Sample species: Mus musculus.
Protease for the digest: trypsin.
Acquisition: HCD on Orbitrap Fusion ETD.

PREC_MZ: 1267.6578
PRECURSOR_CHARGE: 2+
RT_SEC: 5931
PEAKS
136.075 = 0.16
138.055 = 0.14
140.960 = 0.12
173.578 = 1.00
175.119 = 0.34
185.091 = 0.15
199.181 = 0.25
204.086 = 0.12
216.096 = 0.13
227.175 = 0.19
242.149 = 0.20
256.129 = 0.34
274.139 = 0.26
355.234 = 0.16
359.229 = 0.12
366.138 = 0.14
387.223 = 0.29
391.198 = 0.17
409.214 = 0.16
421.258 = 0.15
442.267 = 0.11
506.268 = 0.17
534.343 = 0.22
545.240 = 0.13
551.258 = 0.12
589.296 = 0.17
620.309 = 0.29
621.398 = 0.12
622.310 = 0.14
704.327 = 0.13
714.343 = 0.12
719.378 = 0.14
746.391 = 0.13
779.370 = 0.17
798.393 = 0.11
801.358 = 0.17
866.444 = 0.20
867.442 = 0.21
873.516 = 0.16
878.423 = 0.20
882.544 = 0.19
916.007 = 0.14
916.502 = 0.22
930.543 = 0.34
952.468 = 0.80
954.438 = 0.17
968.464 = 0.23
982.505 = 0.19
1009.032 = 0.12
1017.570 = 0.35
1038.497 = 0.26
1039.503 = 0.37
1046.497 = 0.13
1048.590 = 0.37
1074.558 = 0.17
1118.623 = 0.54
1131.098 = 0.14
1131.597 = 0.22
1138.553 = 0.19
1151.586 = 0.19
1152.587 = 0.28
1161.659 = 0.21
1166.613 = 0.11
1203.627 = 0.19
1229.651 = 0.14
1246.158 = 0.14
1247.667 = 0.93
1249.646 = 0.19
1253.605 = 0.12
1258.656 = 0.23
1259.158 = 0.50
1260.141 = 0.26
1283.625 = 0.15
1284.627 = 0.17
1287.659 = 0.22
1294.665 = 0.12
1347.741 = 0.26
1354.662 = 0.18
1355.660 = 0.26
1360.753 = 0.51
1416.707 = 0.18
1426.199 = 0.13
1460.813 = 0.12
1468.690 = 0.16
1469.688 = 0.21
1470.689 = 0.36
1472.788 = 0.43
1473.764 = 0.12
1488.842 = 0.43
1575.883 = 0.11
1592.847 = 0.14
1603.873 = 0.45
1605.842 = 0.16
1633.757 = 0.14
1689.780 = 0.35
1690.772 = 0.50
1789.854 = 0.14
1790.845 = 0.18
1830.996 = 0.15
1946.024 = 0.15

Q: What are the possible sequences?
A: TTAIMADNIDKIETSGPLELFVR
Probability: 99%

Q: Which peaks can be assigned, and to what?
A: 175.119 is y1+ | 185.091 is b2-H2O+ | 256.129 is b3-H2O+ | 274.139 is b3+ | 359.229 is a4+ | 387.223 is b4+ | 421.258 is y3+ | 534.343 is y4+ | 589.296 is b6+ | 704.327 is b7+ | 801.358 is b8-NH3+ | 873.516 is y7+ | 916.007 is y16++ | 916.502 is y16++ isotope | 930.543 is y8+ | 1009.032 is y18++ | 1017.570 is y9+ | 1046.497 is b10+ | 1074.558 is y19++ | 1118.623 is y10+ | 1131.098 is y20++ | 1131.597 is y20++ isotope | 1166.613 is y21++ | 1229.651 is y11-H2O+ | 1247.667 is y11+ | 1258.656 is precursor-H2O++ | 1259.158 is precursor-NH3++ | 1287.659 is b12+ | 1360.753 is y12+ | 1416.707 is b13+ | 1488.842 is y13+ | 1603.873 is y14+ | 1830.996 is y16+ | 1946.024 is y17+
Another precursor seems to contribute: ILQSSSEVGYDAMLGDFVNMVEK, charge 2, m/z 1266.60; its peaks: 227.175 is b2+ | 355.234 is b3+ | 442.267 is b4+ | 506.268 is y4+ | 620.309 is y5+ | 719.378 is y6+ | 866.444 is y7+ | 1038.497 is y9+ | 1468.690 is y13+